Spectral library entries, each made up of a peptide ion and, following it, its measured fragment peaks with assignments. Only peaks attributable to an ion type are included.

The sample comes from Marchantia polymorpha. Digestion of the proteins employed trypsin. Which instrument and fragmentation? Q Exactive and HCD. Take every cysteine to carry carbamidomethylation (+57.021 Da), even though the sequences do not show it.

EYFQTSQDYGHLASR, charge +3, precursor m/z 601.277
101.072: 21 = imm Q
102.055: 4 = a1
110.072: 5 = imm H
120.081: 100 = imm F
131.082: 2 = int. AS-CO
136.076: 29 = imm Y
159.077: 19 = int. AS
175.120: 6 = y1
212.103: 3 = int. QT-H2O
216.098: 5 = int. SQ
230.114: 4 = int. QT
244.093: 6 = int. QD
262.153: 8 = y2
265.119: 50 = a2
275.102: 6 = b2-H2O
276.135: 20 = int. FQ
292.170: 8 = y5++
293.114: 14 = b2
320.681: 3 = y6++
331.126: 4 = int. SQD
333.189: 17 = y3
377.183: 3 = int. FQT
402.212: 10 = y7++
422.172: 5 = b3-H2O
432.174: 3 = int. TSQD
446.273: 13 = y4
459.725: 5 = y8++
514.751: 4 = y9-H2O++
515.244: 9 = y9-NH3++
523.757: 6 = y9++
567.272: 16 = y10++
583.337: 8 = y5
608.787: 4 = y11-H2O++
617.796: 25 = y11++
640.354: 19 = y6
672.821: 6 = y12-H2O++
673.314: 19 = y12-NH3++
681.824: 3 = y12++
755.363: 4 = y13++
803.416: 12 = y7
918.445: 13 = y8
1046.497: 3 = y9
1133.542: 4 = y10
1234.583: 5 = y11
Confidence in the match: 99%

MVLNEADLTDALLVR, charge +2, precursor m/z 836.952
104.053: 17 = imm M
175.119: 27 = y1
185.165: 6 = int. VL-CO
200.140: 6 = int. LN-CO
201.125: 4 = int. DL-CO
203.121: 100 = a2
213.160: 6 = int. VL
216.098: 6 = int. NE-CO
226.084: 5 = int. NE-H2O
228.134: 28 = int. LN
229.119: 2 = int. DL
231.116: 99 = b2
244.093: 19 = int. NE
274.188: 12 = y2
297.122: 4 = int. NEA-H2O
315.130: 9 = int. NEA
327.206: 4 = int. VLN
344.200: 16 = b3
357.177: 17 = int. LNE
387.271: 17 = y3
428.217: 5 = int. LNEA
430.155: 7 = int. NEAD
441.215: 4 = b4-NH3
456.246: 3 = int. VLNE
458.243: 7 = b4
500.357: 8 = y4
570.257: 6 = b5-NH3
571.393: 33 = y5
587.286: 12 = b5
641.299: 3 = b6-NH3
686.419: 17 = y6
787.468: 45 = y7
828.439: 3 = precursor-NH3++
900.552: 36 = y8
1015.578: 57 = y9
1086.617: 64 = y10
1215.663: 25 = y11
1329.707: 32 = y12
1442.792: 17 = y13
Confidence in the match: 99%

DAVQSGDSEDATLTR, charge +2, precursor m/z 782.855
101.072: 27 = imm Q
159.077: 20 = a2
175.120: 12 = y1
187.072: 73 = b2
258.146: 13 = a3
268.130: 8 = b3-H2O
276.169: 12 = y2
286.141: 46 = b3
297.157: 11 = int. VQS-H2O
315.169: 12 = int. VQS
490.300: 14 = y4
501.228: 9 = b5
561.335: 22 = y5
631.287: 31 = y12-H2O++
676.361: 22 = y6
681.313: 9 = y13-NH3++
805.400: 13 = y7
892.431: 26 = y8
1007.456: 19 = y9
1064.481: 53 = y10
1151.518: 100 = y11
1261.557: 12 = y12-H2O
1262.541: 19 = y12-NH3
Confidence in the match: 99%

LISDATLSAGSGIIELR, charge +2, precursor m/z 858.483
102.055: 12 = imm E
175.119: 28 = y1
199.180: 59 = a2
227.175: 30 = b2
274.104: 13 = int. SDA
288.204: 27 = y2
314.206: 9 = b3
316.153: 6 = int. ISD
375.152: 11 = int. SDAT
387.190: 14 = int. ISDA
417.246: 15 = y3
482.263: 6 = b5-H2O
500.275: 7 = b5
530.330: 15 = y4
583.310: 21 = b6-H2O
601.318: 19 = b6
700.431: 17 = y6
787.468: 11 = y7
844.490: 70 = y8
915.528: 52 = y9
1002.561: 100 = y10
1115.643: 36 = y11
1216.691: 27 = y12
Confidence in the match: 99%